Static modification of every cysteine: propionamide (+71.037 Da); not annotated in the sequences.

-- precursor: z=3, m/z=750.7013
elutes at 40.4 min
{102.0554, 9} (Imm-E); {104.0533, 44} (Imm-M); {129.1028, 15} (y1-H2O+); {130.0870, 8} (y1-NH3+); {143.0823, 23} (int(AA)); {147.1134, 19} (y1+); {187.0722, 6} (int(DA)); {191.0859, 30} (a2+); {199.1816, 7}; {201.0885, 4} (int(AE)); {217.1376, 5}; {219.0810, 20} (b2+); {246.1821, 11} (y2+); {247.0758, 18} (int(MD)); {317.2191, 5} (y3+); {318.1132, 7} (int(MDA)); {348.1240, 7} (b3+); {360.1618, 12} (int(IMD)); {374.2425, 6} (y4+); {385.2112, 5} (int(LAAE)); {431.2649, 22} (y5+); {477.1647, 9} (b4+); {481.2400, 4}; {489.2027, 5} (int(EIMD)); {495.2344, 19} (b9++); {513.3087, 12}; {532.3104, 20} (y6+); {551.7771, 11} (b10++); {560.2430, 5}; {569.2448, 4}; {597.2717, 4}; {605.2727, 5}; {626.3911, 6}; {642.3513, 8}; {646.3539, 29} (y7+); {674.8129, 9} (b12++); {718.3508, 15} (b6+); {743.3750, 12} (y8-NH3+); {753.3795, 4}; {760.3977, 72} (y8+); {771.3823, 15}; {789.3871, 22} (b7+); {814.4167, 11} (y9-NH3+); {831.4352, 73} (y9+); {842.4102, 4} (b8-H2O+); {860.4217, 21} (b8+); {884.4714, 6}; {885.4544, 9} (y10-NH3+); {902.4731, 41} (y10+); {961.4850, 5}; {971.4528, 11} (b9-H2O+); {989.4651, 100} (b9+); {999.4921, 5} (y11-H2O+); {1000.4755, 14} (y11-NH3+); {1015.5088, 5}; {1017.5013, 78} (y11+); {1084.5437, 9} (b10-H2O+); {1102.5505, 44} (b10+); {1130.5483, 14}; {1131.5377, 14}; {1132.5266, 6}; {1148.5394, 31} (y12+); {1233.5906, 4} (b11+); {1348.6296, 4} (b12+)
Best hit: SMEEKLAAEIMDAANNTGGAVK (99%)
Modified residues: none; Chemical formula: C92H156N26O35S2; Monoisotopic mass: 2249.0668 Da; Precursor error: +6.8 ppm; Explained intensity: 88%; Bond coverage: 19 of 21; Protein match: Small ribosomal subunit protein uS7 (rpsG, A0A1M6LYQ8); Residues: 115-136; Precursor neutral mass: 2249.082 Da

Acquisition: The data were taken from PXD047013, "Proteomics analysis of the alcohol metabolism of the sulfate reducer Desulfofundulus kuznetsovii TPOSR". Source species: Desulfofundulus sp. TPOSR. Sample conditions: strain: TPOSR (DSM 110707); genome: GCF_011393055.1; material: cells; treatment: lactate (20 mM) as electron donor; time: mid-exponential phase. Enzymatic digestion was performed using trypsin. MS2 spectra: HCD, acquired on Orbitrap Exploris 480.